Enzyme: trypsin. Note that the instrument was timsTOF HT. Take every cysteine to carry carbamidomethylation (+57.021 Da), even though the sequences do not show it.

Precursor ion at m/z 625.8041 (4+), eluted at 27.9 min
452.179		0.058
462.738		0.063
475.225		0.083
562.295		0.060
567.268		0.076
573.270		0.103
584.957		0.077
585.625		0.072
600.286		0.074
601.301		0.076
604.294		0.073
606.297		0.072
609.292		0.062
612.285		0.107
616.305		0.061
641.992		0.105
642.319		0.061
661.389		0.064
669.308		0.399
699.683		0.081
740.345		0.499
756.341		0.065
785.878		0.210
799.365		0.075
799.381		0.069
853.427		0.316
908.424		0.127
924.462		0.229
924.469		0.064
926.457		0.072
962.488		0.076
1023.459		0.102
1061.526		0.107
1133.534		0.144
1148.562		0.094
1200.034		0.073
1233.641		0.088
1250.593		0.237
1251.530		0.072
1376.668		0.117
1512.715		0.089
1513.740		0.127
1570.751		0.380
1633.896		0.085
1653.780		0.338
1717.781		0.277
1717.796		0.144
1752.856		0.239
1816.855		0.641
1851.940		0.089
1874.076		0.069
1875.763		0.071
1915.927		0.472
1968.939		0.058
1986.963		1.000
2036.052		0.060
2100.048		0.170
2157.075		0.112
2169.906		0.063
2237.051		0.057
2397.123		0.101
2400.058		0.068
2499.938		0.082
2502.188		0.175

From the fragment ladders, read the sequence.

Precursor (4+) at m/z 625.8041: neutral mass 2499.187 Da.

y ladder (C-terminus first), start = water + proton (19.018):
y? 475.225: +456.207 = an unassigned stretch
y? 612.285: +137.060 = H
y? 669.308: +57.023 = G
y? 740.345: +71.037 = A
y? 853.427: +113.082 = L/I
y? 924.462: +71.035 = A
y? 1061.526: +137.064 = H
y? 1148.562: +87.036 = S
y? 1376.668: +228.106 = a gap that fits D + L/I, or E + V, or M + P (order open)
y? 1513.740: +137.072 = H
y? 1570.751: +57.011 = G
y? 1717.781: +147.030 = M(+15.99)
y? 1816.855: +99.074 = V
y? 1915.927: +99.072 = V
y? 1986.963: +71.036 = A
y? 2100.048: +113.085 = L/I
y? 2157.075: +57.027 = G
From the last y ion to the intact peptide (MH+): 343.12 = an unassigned stretch

That gives (343.12 Da)GLAVVM(+15.99)GH(228.106 Da)SHALAGH(456.207 Da); these steps do not settle the rest. Leu and Ile weigh the same, so both are written L.

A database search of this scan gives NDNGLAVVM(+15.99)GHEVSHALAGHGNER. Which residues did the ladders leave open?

The gap of 343.12 is NDN, calculated 343.113.
The gap of 228.106 is EV, calculated 228.111.
The gap of 456.207 is GNER, calculated 456.208.
The whole peptide comes to 2499.167 Da, against 2499.187 measured.

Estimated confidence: confident
Explained peaks: 462.738 y9^2; 475.225 y4; 573.270 y16^3; 606.297 y17^3; 612.285 y5; 669.308 y6; 740.345 y7; 785.878 y15^2; 853.427 y8; 924.462 y9; 1061.526 y10; 1148.562 y11; 1250.593 precursor^2; 1376.668 y13; 1512.715 b15-64; 1513.740 y14; 1570.751 y15; 1653.780 y16-64; 1717.781 y16; 1752.856 y17-64; 1816.855 y17; 1915.927 y18; 1968.939 y19-18; 1986.963 y19; 2036.052 y20-64; 2100.048 y20; 2157.075 y21